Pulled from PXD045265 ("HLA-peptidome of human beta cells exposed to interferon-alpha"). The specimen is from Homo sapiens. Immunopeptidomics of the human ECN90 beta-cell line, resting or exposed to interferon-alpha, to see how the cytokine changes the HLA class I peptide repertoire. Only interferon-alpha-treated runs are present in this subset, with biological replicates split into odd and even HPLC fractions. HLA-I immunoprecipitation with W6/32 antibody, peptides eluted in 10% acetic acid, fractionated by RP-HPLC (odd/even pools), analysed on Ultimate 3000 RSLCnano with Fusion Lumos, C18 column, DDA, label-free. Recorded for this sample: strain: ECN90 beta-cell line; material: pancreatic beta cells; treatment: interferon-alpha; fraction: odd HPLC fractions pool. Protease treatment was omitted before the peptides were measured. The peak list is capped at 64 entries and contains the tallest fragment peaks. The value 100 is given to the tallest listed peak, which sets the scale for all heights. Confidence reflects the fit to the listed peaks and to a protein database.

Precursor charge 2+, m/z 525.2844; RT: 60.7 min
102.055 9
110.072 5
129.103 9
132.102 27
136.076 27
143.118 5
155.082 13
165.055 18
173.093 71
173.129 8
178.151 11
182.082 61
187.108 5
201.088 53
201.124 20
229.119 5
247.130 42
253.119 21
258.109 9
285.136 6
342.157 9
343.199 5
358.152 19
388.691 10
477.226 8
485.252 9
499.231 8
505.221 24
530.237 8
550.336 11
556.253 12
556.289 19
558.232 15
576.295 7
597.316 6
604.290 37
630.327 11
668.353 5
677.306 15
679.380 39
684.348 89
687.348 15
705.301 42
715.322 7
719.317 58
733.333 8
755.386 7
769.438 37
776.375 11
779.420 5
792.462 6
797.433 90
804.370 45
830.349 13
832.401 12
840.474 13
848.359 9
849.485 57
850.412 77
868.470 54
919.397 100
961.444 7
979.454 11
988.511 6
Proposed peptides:
  AEGIEYLRV (confidence 99%)
Modifications: none
Elemental formula: C47H76N12O15
Calculated mass: 1048.5553 Da
Precursor mass error: -1.0 ppm
Matched intensity: 19%
Bond coverage: 4 of 8
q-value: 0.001
What each peak is:
| m/z | ion |
|---|---|
| 173.09 | a2 |
| 849.49 | y7 |
| 201.09 | b2 |
| 679.38 | y5 |
| 136.08 | imm Y |
| 550.34 | y4 |
| 258.11 | b3 |
| 102.06 | imm E |
| 792.46 | y6 |
Likely also present: AEYGHFVDI (2+, m/z 525.75): y1 132.10, y2 247.13, b5 558.23, y5 630.33, y6 687.35, b6 705.30, b7 804.37, y7 850.41, b8 919.40, y8 979.45